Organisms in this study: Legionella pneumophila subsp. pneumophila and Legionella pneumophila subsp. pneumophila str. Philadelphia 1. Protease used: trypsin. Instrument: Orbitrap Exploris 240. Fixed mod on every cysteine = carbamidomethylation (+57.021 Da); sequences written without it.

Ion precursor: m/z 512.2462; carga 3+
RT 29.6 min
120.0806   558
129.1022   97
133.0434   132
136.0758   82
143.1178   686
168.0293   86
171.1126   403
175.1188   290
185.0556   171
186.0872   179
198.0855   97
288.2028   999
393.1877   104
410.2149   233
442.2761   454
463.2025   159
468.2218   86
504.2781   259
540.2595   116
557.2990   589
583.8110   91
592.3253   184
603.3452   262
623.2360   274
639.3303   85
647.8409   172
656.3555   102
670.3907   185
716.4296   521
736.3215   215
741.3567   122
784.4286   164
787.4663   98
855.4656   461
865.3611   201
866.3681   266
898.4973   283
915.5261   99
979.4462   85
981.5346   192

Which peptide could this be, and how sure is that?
{"KGSHFIELCCQR": "very high"}

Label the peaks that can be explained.
Imm-F 120.0806
y1 175.1188
y4 623.2360
b4 410.2149
y5 736.3215
y6 865.3611
y3 463.2025
Imm-C(cam) 133.0434
b5-17 540.2595
b4-17 393.1877